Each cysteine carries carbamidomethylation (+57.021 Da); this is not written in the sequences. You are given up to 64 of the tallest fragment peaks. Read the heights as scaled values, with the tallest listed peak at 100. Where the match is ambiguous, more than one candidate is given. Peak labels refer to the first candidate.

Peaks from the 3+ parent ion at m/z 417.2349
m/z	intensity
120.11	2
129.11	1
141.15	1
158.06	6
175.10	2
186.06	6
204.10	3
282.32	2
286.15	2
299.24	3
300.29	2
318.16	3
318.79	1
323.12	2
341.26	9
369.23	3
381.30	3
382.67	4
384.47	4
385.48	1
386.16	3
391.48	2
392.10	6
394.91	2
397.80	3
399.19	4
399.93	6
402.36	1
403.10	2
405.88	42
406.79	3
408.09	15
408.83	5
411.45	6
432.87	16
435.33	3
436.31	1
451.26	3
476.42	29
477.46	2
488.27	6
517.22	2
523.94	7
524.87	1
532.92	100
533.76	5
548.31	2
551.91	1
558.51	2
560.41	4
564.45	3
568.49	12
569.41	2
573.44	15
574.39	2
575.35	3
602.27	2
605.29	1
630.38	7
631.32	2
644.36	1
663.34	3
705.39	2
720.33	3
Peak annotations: 630.38 = y5 | 432.87 = y7 2+ | 476.42 = y8 2+ | 532.92 = y9 2+ | 568.49 = y10 2+ | 186.06 = b2 | 299.24 = b3 | 386.16 = b4 | 488.27 = b9 2+ | 158.06 = a2 | 631.32 = y5 iso1
Leading candidate: NALSPHELLQK (confident, 99%)
Measured neutral mass: 1248.683 Da
Residues whose order the peaks leave open: P5-H6, E7-L9, Q10-K11

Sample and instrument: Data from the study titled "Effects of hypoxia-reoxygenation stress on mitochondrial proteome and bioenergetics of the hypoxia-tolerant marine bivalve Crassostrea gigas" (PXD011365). Taxonomy: Magallana gigas. Conditions of this sample: material: gill mitochondria; extract: phosphoprotein-enriched mitochondrial proteins. Digestion: trypsin. Fragmentation was carried out by CID. Fragment m/z values are accurate only to about 0.5.